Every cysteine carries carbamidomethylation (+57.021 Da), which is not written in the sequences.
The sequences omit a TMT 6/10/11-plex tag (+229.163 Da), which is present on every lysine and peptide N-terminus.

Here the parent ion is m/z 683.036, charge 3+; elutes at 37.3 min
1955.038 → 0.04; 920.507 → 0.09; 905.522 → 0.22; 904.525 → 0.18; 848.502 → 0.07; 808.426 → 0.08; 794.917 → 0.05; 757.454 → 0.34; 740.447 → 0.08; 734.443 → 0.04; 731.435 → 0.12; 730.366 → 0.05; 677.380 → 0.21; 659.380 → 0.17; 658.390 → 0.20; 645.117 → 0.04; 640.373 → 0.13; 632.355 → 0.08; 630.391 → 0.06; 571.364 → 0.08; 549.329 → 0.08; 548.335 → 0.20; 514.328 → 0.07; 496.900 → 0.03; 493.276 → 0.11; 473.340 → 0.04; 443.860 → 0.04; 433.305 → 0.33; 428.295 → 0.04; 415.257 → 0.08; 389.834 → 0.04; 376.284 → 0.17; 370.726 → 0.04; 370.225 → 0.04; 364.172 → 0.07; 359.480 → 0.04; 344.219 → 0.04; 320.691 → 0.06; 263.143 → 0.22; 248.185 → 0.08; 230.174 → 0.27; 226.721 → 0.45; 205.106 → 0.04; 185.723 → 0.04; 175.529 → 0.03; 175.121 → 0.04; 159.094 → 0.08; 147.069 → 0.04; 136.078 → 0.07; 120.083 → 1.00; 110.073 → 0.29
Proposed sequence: NAVGSVFFSTMEDGK
ID confidence: 0.99
Bond coverage: 11 of 14
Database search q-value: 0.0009
Measured neutral mass: 2046.086 Da
Order not shown by the fragments: G4-S5, F8-T10
Annotation: 376.28 (y1), 433.31 (y2), 548.34 (y3), 677.38 (y4), 808.43 (y5), 344.22 (b1), 415.26 (b2), 514.33 (b3), 658.39 (b5), 757.45 (b6), 904.53 (b7), 730.37 (y11-NH3++), 640.37 (b5-H2O), 630.39 (a5), 120.08 (immonium F), 230.17 (whole tag), 549.33 (y3 iso1)

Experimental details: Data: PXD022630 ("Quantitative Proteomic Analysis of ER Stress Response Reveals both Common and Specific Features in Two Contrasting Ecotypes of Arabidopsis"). Species: Arabidopsis thaliana. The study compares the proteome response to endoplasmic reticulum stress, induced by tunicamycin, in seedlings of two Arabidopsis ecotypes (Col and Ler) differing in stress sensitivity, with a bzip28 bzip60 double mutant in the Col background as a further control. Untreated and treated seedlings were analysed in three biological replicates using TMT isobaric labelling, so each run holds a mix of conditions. Conditions of this sample: material: whole seedlings. Proteins were proteolysed with trypsin. The spectra come from Q Exactive, and fragmentation was by HCD.